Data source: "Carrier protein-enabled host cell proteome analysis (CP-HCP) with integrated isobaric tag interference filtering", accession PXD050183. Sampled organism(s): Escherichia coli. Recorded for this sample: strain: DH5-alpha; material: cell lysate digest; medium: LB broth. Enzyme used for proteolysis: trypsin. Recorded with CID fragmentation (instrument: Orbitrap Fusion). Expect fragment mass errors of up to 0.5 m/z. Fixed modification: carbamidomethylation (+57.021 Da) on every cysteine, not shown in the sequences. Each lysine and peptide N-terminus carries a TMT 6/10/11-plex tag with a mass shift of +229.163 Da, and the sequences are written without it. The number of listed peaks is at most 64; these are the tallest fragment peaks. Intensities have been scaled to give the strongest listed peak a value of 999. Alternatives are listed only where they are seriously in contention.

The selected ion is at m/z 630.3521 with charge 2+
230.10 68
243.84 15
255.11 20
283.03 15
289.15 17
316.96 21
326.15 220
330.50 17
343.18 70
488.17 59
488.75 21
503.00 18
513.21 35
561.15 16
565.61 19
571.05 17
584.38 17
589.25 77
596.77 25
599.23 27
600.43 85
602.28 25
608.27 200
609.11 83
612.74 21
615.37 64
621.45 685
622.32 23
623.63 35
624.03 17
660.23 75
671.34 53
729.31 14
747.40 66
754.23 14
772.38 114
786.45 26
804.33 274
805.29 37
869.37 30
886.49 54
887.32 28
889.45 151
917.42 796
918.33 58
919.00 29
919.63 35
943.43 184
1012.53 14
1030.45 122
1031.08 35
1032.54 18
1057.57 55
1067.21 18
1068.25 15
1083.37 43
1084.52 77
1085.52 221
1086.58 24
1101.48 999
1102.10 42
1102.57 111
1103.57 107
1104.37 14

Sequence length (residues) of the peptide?
Number of residues: 11.

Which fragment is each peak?
343.18: y3+; 513.21: y5+; 600.43: y6+; 671.34: y7+; 772.38: y8+; 886.49: y9+; 943.43: y10+; 488.17: b3+; 589.25: b4+; 660.23: b5+; 747.40: b6+; 804.33: b7+; 917.42: b8+; 1085.52: b10+; 326.15: y3-NH3+; 869.37: y9-NH3+; 729.31: b6-H2O+; 786.45: b7-H2O+; 289.15: a1+; 889.45: a8+; 1057.57: a10+; 621.45: precursor-H2O++; 805.29: b7+ M+1; 887.32: y9+ M+1; 918.33: b8+ M+1; 1086.58: b10+ M+1

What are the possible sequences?
- SGNTASGLPAR (0.99)

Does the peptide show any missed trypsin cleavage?
No, none.